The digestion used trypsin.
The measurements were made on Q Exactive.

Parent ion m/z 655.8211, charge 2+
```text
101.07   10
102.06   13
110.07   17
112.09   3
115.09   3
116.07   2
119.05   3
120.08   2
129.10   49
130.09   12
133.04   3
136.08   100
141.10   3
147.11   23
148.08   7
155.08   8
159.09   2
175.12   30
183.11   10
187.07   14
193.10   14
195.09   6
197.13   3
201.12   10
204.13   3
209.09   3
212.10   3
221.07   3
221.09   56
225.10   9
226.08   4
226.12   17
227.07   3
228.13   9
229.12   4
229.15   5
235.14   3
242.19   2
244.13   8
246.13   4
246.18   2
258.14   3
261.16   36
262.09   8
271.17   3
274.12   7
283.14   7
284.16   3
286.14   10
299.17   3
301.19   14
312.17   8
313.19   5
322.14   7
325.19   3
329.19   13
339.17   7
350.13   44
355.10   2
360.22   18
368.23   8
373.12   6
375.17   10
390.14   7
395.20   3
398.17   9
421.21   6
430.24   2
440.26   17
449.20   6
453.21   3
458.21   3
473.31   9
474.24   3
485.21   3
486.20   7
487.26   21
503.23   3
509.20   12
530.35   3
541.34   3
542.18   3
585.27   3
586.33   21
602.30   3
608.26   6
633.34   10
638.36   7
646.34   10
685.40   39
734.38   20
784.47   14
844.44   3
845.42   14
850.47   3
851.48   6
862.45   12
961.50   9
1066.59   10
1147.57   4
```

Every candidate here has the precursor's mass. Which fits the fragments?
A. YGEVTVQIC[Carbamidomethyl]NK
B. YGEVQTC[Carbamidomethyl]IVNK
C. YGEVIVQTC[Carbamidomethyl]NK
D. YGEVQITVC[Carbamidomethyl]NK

Selected: B, YGEVQTC[Carbamidomethyl]IVNK. Count of matched b and y ions: 8 for A, 12 for B, 8 for C and 9 for D.

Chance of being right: 0.99
Annotation: imm(Y) = 136.08, b2 = 221.09, y1-H2O = 129.10, b3 = 350.13, y2 = 261.16, y1 = 147.11, y6 = 734.38, y3 = 360.22, y7-NH3 = 845.42, a2 = 193.10, imm(E) = 102.06, y7 = 862.45, y1-NH3 = 130.09, internal-TC[Carbamidomethyl]I = 375.17, imm(Q) = 101.07, internal-GEV = 286.14, y5 = 633.34, y4 = 473.31, y8 = 961.50, y2-NH3 = 244.13, a3 = 322.14, internal-QTC[Carbamidomethyl] = 390.14, b4 = 449.20, a4 = 421.21, y10 = 1147.57, imm(C(cam)) = 133.04, internal-QTC[Carbamidomethyl]I = 503.23, internal-TC[Carbamidomethyl]IV = 474.24, y7-H2O = 844.44